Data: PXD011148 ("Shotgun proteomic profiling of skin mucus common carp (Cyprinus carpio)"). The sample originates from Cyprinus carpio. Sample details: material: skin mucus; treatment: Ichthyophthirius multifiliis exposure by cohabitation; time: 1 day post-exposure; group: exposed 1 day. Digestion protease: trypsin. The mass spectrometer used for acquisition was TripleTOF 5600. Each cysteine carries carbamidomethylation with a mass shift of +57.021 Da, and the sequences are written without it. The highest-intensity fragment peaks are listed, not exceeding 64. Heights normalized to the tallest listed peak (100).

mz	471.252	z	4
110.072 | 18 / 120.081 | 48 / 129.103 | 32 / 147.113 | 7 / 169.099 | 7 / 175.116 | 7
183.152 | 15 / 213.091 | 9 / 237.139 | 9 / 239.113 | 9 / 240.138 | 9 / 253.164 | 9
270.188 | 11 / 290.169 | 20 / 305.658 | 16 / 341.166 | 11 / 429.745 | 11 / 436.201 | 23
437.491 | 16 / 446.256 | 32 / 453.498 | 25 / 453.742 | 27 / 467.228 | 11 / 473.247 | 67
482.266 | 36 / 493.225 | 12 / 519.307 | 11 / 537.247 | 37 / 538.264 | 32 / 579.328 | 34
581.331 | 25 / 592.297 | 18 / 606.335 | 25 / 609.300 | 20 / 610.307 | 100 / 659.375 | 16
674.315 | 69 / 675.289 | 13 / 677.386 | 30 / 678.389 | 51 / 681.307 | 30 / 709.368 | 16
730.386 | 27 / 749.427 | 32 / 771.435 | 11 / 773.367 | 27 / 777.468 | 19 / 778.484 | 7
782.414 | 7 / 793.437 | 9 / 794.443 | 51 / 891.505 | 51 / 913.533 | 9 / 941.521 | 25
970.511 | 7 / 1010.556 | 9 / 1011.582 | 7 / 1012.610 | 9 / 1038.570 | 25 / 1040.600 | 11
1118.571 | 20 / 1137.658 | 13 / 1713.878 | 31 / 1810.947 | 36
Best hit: APIRPDVVNFVHTNM[+15.9949]R (confidence 99%)
Modified residues: oxidation on M15
Elemental formula: C82H132N26O23S
Matched intensity: 37%
Backbone bonds with an ion: 8 of 15
Neutral mass: 1880.979 Da
Stretches of unproven order: I3-V7, V8-F10, N14-M15
Labelled peaks:
mz,ion
610.307,y5-CH4SO
674.315,y5
473.247,y4-CH4SO
120.081,immonium F
537.247,y4
1810.947,y15
579.328,int. PIRPD
749.427,b7
1713.878,y14
773.367,y6
436.201,y3
110.072,immonium H
169.099,b2
175.116,y1